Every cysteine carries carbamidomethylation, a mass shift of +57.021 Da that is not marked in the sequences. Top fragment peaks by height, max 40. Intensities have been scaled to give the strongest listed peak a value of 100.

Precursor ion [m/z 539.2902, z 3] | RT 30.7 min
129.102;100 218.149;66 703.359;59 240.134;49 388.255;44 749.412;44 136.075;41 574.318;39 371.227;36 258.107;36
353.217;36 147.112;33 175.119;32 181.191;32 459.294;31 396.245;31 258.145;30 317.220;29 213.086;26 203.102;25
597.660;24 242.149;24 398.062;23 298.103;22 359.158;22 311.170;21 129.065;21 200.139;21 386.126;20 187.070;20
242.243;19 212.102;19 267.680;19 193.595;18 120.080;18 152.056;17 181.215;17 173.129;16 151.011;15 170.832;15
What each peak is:
129.102,y1-H2O
147.112,y1
200.139,y2-H2O
218.149,y2
240.134,b2-H2O
242.149,int. AAV
258.107,int. DAA
258.145,b2
317.220,y3
353.217,b3-H2O
359.158,int. TEQ
371.227,b3
388.255,y4
459.294,y5
574.318,y6
703.359,y7
Proposed peptide: EKLLATEQEDAAVAK
Match probability: 99%
Molecular formula: C69H118N18O26; Calculated mass: 1614.8465 Da; Matched intensity: 54%; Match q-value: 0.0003; Protein's organism: Mus musculus; Measured neutral mass: 1614.849 Da; Order taken from the database: E1-K2, L4-Q8

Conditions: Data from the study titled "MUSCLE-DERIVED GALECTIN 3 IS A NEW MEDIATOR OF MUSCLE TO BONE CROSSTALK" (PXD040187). Source organism: Mus musculus. Digestion protease: trypsin. Spectrometer: Q Exactive.